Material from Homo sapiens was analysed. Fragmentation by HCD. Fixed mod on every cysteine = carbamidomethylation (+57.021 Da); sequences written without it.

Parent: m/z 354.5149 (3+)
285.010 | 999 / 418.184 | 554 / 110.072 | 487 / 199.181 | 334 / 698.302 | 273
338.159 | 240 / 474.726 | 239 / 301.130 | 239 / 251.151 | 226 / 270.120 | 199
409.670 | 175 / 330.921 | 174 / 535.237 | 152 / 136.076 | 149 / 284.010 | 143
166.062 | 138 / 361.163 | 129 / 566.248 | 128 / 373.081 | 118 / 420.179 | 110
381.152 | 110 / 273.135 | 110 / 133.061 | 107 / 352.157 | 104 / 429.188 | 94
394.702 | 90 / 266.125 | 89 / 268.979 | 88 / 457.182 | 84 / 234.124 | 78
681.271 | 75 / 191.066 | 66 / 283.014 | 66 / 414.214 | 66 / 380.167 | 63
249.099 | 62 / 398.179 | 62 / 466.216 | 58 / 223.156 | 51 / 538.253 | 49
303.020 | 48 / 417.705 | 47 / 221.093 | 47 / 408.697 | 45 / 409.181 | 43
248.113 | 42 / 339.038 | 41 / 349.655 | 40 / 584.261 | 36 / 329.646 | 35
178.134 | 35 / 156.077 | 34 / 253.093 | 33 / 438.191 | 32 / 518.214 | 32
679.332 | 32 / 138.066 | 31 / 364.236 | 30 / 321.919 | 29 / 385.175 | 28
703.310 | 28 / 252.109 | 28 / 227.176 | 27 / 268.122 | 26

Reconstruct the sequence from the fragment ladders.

The neutral mass is 1060.523 Da for the 3+ precursor at m/z 354.5149.

From a start of water plus a proton (19.018), the y ions read from the C-terminal end:
y1 133.061: +114.043 = N
y2 270.120: +137.059 = H
y3 398.179: +128.059 = Q
y4 535.237: +137.058 = H
y5 698.302: +163.065 = Y
From the end of the y ladder to the whole peptide (MH+): 363.23 = an unassigned stretch

b series, reading in from the N-terminus, initial value a proton (1.007):
b2 227.176: +226.169 = a gap consistent with L/I + L/I
b3 364.236: +137.060 = H

The steps fix [226.169 Da]HYHQHN, where a mass stands for residues that they leave open.

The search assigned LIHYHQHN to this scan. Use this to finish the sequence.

LI weighs 226.168, for the gap of 226.169.
Whole peptide: calculated 1060.520 Da, measured 1060.523.

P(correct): 99%
Identified fragments:
| m/z | ion |
|---|---|
| 110.072 | imm(H) |
| 133.061 | y1+ |
| 136.076 | imm(Y) |
| 199.181 | a2+ |
| 223.156 | int(IH-CO) |
| 227.176 | b2+ |
| 251.151 | int(IH) |
| 252.109 | y2-H2O+ |
| 253.093 | y2-NH3+ |
| 266.125 | int(HQ) |
| 268.122 | y4++ |
| 270.120 | y2+ |
| 273.135 | int(HY-CO) |
| 301.130 | int(HY) |
| 349.655 | y5++ |
| 364.236 | b3+ |
| 380.167 | y3-H2O+ |
| 381.152 | y3-NH3+ |
| 398.179 | y3+ |
| 409.670 | y6-NH3++ |
| 414.214 | int(IHY) |
| 418.184 | y6++ |
| 429.188 | int(YHQ) |
| 438.191 | int(HYH) |
| 466.216 | y7-NH3++ |
| 474.726 | y7++ |
| 518.214 | y4-NH3+ |
| 535.237 | y4+ |
| 566.248 | int(HYHQ) |
| 681.271 | y5-NH3+ |
| 698.302 | y5+ |